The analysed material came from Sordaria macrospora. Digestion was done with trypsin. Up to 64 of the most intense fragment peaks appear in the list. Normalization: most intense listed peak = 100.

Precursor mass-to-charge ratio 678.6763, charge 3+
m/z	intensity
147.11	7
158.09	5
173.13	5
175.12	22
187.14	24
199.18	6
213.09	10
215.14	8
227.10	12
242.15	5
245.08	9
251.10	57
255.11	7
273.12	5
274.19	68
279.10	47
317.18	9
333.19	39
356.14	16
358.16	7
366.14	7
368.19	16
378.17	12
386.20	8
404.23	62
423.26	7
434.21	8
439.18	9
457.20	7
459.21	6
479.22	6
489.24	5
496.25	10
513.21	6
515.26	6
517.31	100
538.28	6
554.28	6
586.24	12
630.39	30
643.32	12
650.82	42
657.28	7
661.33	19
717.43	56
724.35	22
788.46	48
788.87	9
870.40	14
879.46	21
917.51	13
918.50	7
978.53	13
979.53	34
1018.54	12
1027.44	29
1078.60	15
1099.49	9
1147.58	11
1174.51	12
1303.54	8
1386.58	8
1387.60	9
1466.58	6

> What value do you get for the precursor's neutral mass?
2033.007 Da, obtained as 3 × (m/z − 1.00728).

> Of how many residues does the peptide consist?
A total of 20 residues.

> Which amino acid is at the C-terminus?
Arginine, written R.

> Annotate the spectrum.
m/z 175.12: y1 +R
m/z 333.19: y3 +GT
m/z 404.23: y4 +A
m/z 517.31: y5 +I
m/z 630.39: y6 +I
m/z 717.43: y7 +S
m/z 788.46: y8 +A
m/z 917.51: y9 +E
m/z 1018.54: y10 +T
m/z 273.12: b4
m/z 386.20: b5 +L
m/z 661.33: b7 +QF
m/z 158.09: y1-NH3
m/z 255.11: b4-H2O
m/z 368.19: b5-H2O
m/z 496.25: b6-H2O
m/z 643.32: b7-H2O
m/z 870.40: b9-NH3
m/z 1387.60: b14-NH3
m/z 187.14: internal TL-CO
m/z 215.14: internal TL
m/z 227.10: internal PE
m/z 242.15: internal LQ
m/z 356.14: internal PEE
m/z 457.20: internal PEET
m/z 586.24: internal PEETE
m/z 657.28: internal PEETEA

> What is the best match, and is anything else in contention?
GGGTLQFPEETEASIIAGTR
Match confidence: almost certain, 99%
Alternative assignments: none

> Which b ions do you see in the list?
b4, b5 and b7.